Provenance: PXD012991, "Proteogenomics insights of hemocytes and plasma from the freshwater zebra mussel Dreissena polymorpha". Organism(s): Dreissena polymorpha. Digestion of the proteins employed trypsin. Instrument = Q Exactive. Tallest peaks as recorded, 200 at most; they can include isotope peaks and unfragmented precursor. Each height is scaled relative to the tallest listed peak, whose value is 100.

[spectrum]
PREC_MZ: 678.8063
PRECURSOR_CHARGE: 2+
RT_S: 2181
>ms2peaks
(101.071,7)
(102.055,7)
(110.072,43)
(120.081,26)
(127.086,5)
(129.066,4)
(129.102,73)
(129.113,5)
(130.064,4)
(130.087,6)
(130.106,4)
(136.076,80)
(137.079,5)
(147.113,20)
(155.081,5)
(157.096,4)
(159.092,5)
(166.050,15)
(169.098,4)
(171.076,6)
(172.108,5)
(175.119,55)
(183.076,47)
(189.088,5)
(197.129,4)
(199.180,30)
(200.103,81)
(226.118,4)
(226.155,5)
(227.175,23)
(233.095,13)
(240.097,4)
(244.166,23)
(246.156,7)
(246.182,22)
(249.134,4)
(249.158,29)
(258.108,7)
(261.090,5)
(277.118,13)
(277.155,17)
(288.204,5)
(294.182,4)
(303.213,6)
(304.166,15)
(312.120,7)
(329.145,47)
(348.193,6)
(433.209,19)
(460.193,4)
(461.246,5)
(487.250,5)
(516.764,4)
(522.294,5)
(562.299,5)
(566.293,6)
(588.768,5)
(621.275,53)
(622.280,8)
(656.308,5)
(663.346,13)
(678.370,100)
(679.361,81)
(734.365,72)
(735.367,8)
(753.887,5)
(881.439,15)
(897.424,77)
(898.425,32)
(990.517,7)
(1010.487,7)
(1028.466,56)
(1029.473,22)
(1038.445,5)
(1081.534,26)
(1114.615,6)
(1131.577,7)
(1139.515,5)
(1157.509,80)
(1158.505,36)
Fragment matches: 101.071 imm. Q, 102.055 imm. E, 129.113 imm. R, 136.076 imm. Y, 137.079 imm. Y isotope, 172.108 a2+, 175.119 y1+, 183.076 b2-NH3+, 200.103 b2+, 233.095 EM-CO internal, 240.097 QE-H2O internal, 246.156 y2+, 249.158 YI-CO internal, 258.108 QE internal, 261.090 EM internal, 277.155 YI internal, 312.120 b3-NH3+, 329.145 b3+, 461.246 y4+, 621.275 y5+, 622.280 y5+ isotope, 734.365 y6+, 735.367 y6+ isotope, 897.424 y7+, 898.425 y7+ isotope, 1028.466 y8+, 1029.473 y8+ isotope, 1157.509 y9+, 1158.505 y9+ isotope
Putative peptide: AQEMYIC(cam)NTAR
Certainty: 99%
Modifications: carbamidomethylation on C7
Formula: C55H89N17O19S2
Precursor mass error: +1.4 ppm
Explained intensity: 55%
Bond coverage: 8 of 10
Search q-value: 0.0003